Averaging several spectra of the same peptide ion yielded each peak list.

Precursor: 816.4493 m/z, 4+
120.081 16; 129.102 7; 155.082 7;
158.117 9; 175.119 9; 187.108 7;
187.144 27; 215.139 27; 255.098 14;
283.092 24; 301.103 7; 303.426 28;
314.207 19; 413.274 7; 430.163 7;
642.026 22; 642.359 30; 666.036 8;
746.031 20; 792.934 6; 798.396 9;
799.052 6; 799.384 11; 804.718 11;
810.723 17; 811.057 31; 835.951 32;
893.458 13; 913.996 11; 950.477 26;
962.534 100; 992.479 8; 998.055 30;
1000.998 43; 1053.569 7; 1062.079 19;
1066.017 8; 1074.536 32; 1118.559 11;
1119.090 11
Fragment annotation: y_1 +R 175.119 | y_15++ 835.951 | y_17++ +GV 913.996 | y_18++ +P 962.534 | y_18+++ 642.026 | y_19++ +A 998.055 | y_20++ +Q 1062.079 | b_2 +TI 215.139 | b_3 +V 314.207 | b_4 +V 413.274 | y_20-NH3++ 1053.569 | a_2 187.144 | int PG 155.082 | int VS 187.108 | y_18+++ M+1 642.359
First choice: TIVVTAAEQNLQAPGVSTITADEIRKNPVAR, 90%
Mods: none
Intensity explained: 48%
Backbone bonds with an ion: 9 of 30
Taxon: Escherichia coli
Order taken from the database: T1-I2, T5-L11, G15-V16, S17-A30

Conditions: Taxonomy: Escherichia coli. The peptide ions were fragmented by HCD.